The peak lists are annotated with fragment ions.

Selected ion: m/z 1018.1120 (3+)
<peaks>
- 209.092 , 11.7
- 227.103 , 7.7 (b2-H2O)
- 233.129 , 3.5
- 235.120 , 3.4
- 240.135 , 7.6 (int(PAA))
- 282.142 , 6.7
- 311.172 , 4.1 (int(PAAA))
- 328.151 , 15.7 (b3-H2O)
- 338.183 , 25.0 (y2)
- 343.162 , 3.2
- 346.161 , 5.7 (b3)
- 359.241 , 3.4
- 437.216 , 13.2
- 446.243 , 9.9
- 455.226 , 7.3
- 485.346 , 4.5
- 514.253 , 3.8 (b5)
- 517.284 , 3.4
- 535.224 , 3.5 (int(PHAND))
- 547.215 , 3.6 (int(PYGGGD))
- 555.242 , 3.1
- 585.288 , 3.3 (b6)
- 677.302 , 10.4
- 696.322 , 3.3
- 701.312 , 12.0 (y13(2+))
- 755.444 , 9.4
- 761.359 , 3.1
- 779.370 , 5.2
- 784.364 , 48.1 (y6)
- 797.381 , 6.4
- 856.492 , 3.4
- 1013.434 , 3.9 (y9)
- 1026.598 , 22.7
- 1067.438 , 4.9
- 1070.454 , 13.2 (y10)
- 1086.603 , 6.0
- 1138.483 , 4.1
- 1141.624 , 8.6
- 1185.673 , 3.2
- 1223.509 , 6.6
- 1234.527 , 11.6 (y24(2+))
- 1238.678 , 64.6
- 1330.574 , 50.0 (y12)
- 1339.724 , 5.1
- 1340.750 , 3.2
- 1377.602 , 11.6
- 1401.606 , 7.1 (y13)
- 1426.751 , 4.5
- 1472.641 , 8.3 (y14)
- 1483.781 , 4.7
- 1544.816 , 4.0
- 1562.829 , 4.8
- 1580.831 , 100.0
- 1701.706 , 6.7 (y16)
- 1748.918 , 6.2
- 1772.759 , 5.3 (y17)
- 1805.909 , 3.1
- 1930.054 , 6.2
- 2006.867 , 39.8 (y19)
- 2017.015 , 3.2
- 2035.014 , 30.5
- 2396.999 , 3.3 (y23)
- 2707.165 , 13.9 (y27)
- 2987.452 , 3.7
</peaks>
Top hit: [Acetyl]-TTTPAAASSTDPHANDAAPYGGGDPYADYR 0.90
Elemental formula: C130H186N36O50
Precursor error: +0.8 ppm
Share of listed intensity explained: 42%
Bond coverage: 14 of 29
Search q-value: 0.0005
Source protein: Probable allantoicase (alc, A0ABY3Z750)
Protein positions: 2-31
Taxon: Streptomyces rimosus

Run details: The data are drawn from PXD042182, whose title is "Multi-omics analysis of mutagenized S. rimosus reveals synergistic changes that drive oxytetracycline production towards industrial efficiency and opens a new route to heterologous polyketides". Taxon: Streptomyces rimosus subsp. rimosus. Recorded for this sample: material: cells. The peptides come from proteins digested with trypsin. MS used: Q Exactive HF. Fragments with a clear isotope pattern were recalculated as singly charged ions.